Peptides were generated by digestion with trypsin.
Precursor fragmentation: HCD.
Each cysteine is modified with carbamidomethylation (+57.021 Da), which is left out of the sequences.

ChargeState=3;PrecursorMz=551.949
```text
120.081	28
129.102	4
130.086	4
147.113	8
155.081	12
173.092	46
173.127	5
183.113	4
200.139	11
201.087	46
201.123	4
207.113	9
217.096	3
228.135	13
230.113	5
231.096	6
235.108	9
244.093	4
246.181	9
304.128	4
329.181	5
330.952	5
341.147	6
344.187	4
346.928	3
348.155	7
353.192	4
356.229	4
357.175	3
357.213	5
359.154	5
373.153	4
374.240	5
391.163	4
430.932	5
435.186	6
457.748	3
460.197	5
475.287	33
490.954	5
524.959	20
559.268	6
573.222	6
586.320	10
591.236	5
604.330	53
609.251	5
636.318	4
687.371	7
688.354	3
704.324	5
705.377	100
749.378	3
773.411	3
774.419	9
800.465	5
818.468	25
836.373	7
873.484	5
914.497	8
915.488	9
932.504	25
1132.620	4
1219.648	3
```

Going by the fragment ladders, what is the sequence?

The precursor's neutral mass is 1652.825 Da, given m/z 551.949 and charge 3+.

y ladder, read from the C-terminal end, beginning with water plus a proton (19.018):
y1 147.113: +128.095 = K
y2 246.181: +99.068 = V
y3 374.240: +128.059 = Q
y4 475.287: +101.047 = T
y5 604.330: +129.043 = E
y6 705.377: +101.047 = T
y7 818.468: +113.091 = L/I
y8 932.504: +114.036 = N
y10 1132.620: +200.116 = a gap (could be L/I + S, or T + V, in either order)
y11 1219.648: +87.028 = S
Gap from the last y ion to MH+: 434.18 = a gap of unknown composition

b-ion ladder, read starting at the N-terminus, from a single proton (1.007):
b2 201.087: +200.080 = a gap (could be A + E, in either order)
b3 348.155: +147.068 = F
b4 435.186: +87.031 = S
b6 609.251: +174.065 = a mass that would fit S + S
b8 836.373: +227.122 = a gap (could be A + R, or L/I + N, or Q + V, in either order)

Between the cleavages of b 609.251 and y 1132.620, by the precursor mass: 87.03 = S
Between the cleavages of b 609.251 and y 932.504, by the precursor mass: 113.08 = L/I

Result: [200.080 Da]FSSSLNLTETQVK, incomplete where a mass is shown. Read L as L or I.

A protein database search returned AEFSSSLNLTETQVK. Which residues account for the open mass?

200.080: AE, 200.080 by calculation
Whole peptide: calculated 1652.826 Da, measured 1652.825.

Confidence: near certain, 99%
What each peak is:
ion	m/z
y6	705.377
y5	604.330
a2	173.092
b2	201.087
y4	475.287
imm. F	120.081
y7	818.468
y8	932.504
internal-LN	228.135
internal-LN-CO	200.139
y5-H2O	586.320
y2	246.181
internal-FS	235.108
internal-FS-CO	207.113
y1	147.113
y8-H2O	914.497
b3	348.155
b8	836.373
y6-H2O	687.371
internal-TE	231.096
b4	435.186
internal-ETQ-H2O	341.147
internal-TQ	230.113
b6	609.251
y3	374.240
b6-H2O	591.236
y3-NH3	357.213
internal-SL-CO	173.127
b7-H2O	704.324
internal-NLT	329.181
internal-ETQ	359.154
y3-H2O	356.229
y1-NH3	130.086
y6-H2O 2+	344.187
y1-H2O	129.102
internal-SL-H2O	183.113
internal-SL	201.123
y6 2+	353.192
y10	1132.620
internal-FS-H2O	217.096
y8-H2O 2+	457.748
y6-NH3	688.354
y11	1219.648